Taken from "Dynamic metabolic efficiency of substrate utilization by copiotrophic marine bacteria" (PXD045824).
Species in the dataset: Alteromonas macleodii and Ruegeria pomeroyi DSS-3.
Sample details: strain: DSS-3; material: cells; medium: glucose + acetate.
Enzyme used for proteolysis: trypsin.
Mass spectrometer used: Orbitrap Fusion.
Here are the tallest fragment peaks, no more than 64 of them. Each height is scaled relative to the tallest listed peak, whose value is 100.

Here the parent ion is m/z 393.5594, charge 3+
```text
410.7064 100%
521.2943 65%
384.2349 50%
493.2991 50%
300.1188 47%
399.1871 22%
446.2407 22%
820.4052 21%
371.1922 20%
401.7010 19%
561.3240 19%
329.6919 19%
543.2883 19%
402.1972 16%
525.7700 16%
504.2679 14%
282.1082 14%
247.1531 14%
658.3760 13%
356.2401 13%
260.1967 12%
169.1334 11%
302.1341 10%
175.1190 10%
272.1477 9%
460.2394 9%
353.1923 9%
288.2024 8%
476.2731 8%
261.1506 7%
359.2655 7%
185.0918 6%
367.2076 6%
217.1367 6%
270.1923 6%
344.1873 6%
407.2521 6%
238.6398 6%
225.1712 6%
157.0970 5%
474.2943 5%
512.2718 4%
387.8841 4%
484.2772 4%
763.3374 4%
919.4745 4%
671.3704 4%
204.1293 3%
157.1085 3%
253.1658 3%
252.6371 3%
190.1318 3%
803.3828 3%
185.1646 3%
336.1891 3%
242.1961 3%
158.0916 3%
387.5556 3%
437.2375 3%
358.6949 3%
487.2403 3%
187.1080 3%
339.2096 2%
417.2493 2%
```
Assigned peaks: 157.0970: internal PS-CO, 185.0918: internal PS, 242.1961: a2, 252.6371: b4-NH3²⁺, 253.1658: b2-NH3, 260.1967: y2, 261.1506: b4²⁺, 270.1923: b2, 282.1082: internal PSD-H2O, 300.1188: internal PSD, 302.1341: internal SDV, 329.6919: y6²⁺, 344.1873: b6-H2O²⁺, 353.1923: b6²⁺, 356.2401: a3, 359.2655: y3, 367.2076: b3-NH3, 384.2349: b3, 387.5556: p-H2O³⁺, 387.8841: p-NH3³⁺, 399.1871: internal PSDV, 401.7010: b7-H2O²⁺, 402.1972: b7-NH3²⁺, 410.7064: b7²⁺, 446.2407: y8-H2O²⁺, 460.2394: b8²⁺, 474.2943: y4, 493.2991: a4, 504.2679: b4-NH3, 512.2718: internal PSDVL, 521.2943: b4, 561.3240: y5, 658.3760: y6, 803.3828: b7-NH3, 820.4052: b7, 919.4745: b8
Proposed peptide: RLNHPSDVLK 0.99
Molecular formula: C51H87N17O15 | Cleavages seen: 7 of 9 | Protein match: Polyribonucleotide nucleotidyltransferase (pnp, Q5LN23) | Taxon: Ruegeria pomeroyi | Observed mass: 1177.656 Da | Order not shown by the fragments: R1-L2, L9-K10